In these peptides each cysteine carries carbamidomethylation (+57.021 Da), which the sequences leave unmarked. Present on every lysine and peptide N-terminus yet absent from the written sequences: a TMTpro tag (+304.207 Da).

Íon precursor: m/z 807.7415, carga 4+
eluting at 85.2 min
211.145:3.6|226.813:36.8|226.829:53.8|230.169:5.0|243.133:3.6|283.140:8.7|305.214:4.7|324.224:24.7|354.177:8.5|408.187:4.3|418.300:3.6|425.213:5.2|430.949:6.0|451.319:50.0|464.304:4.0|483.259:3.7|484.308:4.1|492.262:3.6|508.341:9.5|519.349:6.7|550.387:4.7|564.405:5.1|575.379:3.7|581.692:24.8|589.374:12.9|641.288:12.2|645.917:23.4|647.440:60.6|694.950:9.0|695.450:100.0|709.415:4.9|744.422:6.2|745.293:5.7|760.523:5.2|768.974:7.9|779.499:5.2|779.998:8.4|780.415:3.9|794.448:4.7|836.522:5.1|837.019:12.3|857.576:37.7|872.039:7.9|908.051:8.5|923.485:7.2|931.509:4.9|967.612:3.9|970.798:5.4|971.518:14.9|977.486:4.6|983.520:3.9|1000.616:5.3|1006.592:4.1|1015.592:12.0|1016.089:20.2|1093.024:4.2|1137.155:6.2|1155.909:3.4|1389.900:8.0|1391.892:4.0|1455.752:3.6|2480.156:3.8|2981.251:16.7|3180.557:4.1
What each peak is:
- b7++, 695.450
- y3+, 647.440
- y1+, 451.319
- y5+, 857.576
- y3++, 324.224
- b6++, 645.917
- b14++ M+1, 1016.089
- b5++, 589.374
- b14++, 1015.592
- int(PAN), 283.140
- int(PANA), 354.177
- b9++ M+1, 779.998
- b7+, 1389.900
- b11++, 872.039
- y4+, 760.523
- b9++, 779.499
- int(PANAA), 425.213
- b10++, 836.522
- y2+, 550.387
- whole tag, 305.214
- b3++, 484.308
- b14-H2O++, 1006.592
- b3+, 967.612
- int(IE), 243.133
- int(PI), 211.145
Sequence: TEKPILVPANAATDIEVPLPVK
Estimated confidence: 99%
Monoisotopic mass: 3226.9362 Da | Mass error: +0.2 ppm | Intensity explained: 56% | Bonds covered: 13 of 21 | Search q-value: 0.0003 | Protein's organism: Bdellovibrio bacteriovorus | Measured neutral mass: 3226.937 Da | Order not shown by the fragments: T1-K3, P4-I5, P8-A9, A12-D14, I15-V17

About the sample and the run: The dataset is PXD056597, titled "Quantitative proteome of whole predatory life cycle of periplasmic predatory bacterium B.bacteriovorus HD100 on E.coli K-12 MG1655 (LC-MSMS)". In terms of species, the sample is from Bdellovibrio bacteriovorus HD100. Experimental condition: strain: HD100 and K-12 MG1655; material: cell pellet; genotype: wild type; medium: Ca/HEPES buffer. Digestion protease: trypsin. Acquired on Orbitrap Fusion Lumos.